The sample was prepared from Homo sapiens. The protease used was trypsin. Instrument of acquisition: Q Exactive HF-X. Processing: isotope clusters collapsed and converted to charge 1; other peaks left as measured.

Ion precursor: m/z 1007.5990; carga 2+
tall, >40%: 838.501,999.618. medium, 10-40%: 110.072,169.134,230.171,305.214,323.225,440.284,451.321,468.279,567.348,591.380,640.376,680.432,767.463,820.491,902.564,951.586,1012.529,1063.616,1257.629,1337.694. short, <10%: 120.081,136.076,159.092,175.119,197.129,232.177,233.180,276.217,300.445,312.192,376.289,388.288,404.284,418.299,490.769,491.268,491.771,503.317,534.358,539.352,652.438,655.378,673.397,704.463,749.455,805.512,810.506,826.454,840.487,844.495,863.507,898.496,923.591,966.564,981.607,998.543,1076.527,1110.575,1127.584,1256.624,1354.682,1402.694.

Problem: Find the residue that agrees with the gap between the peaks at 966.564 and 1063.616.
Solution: They sit 97.052 apart, and that matches proline (P) (residue mass 97.053).

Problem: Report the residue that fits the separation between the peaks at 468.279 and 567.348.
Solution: They sit 99.069 apart, and that matches valine (V) (residue mass 99.068).

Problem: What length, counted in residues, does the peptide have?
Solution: Peptide length = 13 residues.

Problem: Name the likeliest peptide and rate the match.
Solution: (+304.21)-YVISAIPPTLGM(+15.99)K(+304.21) (confidence 99%)

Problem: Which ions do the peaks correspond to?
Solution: 999.618 = y7-CH4SO, 838.501 = b5, 1063.616 = y7, 567.348 = b2, 468.279 = b1, 951.586 = b6, 767.463 = b4, 820.491 = b5-H2O, 680.432 = b3, 451.321 = y1, 305.214 = whole tag, 440.284 = a1, 902.564 = y6-CH4SO, 591.380 = y3-CH4SO, 749.455 = b4-H2O, 923.591 = a6, 810.506 = a5, 704.463 = y4-CH4SO, 539.352 = a2, 805.512 = y5-CH4SO, 655.378 = y3, 534.358 = y2-CH4SO, 136.076 = Imm-Y, 966.564 = y6, 652.438 = a3, 312.192 = PTL internal

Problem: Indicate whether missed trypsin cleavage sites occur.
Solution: No site was missed.

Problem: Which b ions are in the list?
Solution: b1, b2, b3, b4, b5 and b6.

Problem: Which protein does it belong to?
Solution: Amine oxidase [flavin-containing] B (MAOB, P27338), residues 259 to 271.